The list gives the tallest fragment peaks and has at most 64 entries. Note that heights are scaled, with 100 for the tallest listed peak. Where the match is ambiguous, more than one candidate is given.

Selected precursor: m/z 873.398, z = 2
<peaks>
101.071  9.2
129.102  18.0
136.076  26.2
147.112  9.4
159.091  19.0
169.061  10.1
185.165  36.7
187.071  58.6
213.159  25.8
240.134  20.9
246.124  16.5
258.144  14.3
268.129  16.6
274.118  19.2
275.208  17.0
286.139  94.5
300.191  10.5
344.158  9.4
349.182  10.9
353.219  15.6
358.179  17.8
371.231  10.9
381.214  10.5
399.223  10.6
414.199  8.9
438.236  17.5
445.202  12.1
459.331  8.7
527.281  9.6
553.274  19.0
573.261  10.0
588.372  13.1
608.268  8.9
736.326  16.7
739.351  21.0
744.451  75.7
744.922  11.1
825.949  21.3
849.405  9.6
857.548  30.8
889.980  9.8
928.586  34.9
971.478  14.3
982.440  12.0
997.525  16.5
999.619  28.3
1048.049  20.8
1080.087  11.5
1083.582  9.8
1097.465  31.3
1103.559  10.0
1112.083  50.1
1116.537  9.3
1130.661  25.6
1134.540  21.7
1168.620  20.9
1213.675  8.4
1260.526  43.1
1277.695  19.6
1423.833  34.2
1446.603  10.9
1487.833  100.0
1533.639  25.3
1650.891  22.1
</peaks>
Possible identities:
1. VLSWYDNEWGFSSR - confident, 99%
Modified residues: none
Formula: C81H108N20O24
Explained intensity: 21%
Backbone bonds with an ion: 8 of 13
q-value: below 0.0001
Order taken from the database: V1-L2, N7-E8, G10-F11, S12-R14
Fragment annotation:
<peaks>
101.071  9.2 "n/a"
129.102  18.0 "n/a"
136.076  26.2 "immonium Y"
147.112  9.4 "n/a"
159.091  19.0 "immonium W"
169.061  10.1 "n/a"
185.165  36.7 "a2"
187.071  58.6 "n/a"
213.159  25.8 "b2"
240.134  20.9 "n/a"
246.124  16.5 "n/a"
258.144  14.3 "n/a"
268.129  16.6 "n/a"
274.118  19.2 "n/a"
275.208  17.0 "n/a"
286.139  94.5 "n/a"
300.191  10.5 "b3"
344.158  9.4 "n/a"
349.182  10.9 "y3"
353.219  15.6 "n/a"
358.179  17.8 "n/a"
371.231  10.9 "n/a"
381.214  10.5 "n/a"
399.223  10.6 "n/a"
414.199  8.9 "n/a"
438.236  17.5 "n/a"
445.202  12.1 "n/a"
459.331  8.7 "n/a"
527.281  9.6 "n/a"
553.274  19.0 "y5"
573.261  10.0 "n/a"
588.372  13.1 "n/a"
608.268  8.9 "n/a"
736.326  16.7 "n/a"
739.351  21.0 "y6"
744.451  75.7 "n/a"
744.922  11.1 "n/a"
825.949  21.3 "n/a"
849.405  9.6 "n/a"
857.548  30.8 "n/a"
889.980  9.8 "n/a"
928.586  34.9 "n/a"
971.478  14.3 "n/a"
982.440  12.0 "y8"
997.525  16.5 "n/a"
999.619  28.3 "n/a"
1048.049  20.8 "n/a"
1080.087  11.5 "n/a"
1083.582  9.8 "n/a"
1097.465  31.3 "y9"
1103.559  10.0 "n/a"
1112.083  50.1 "n/a"
1116.537  9.3 "n/a"
1130.661  25.6 "n/a"
1134.540  21.7 "n/a"
1168.620  20.9 "n/a"
1213.675  8.4 "n/a"
1260.526  43.1 "y10"
1277.695  19.6 "n/a"
1423.833  34.2 "n/a"
1446.603  10.9 "y11"
1487.833  100.0 "n/a"
1533.639  25.3 "y12"
1650.891  22.1 "n/a"
</peaks>

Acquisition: enzyme=trypsin. Recorded with HCD fragmentation (instrument: Orbitrap Exploris 480).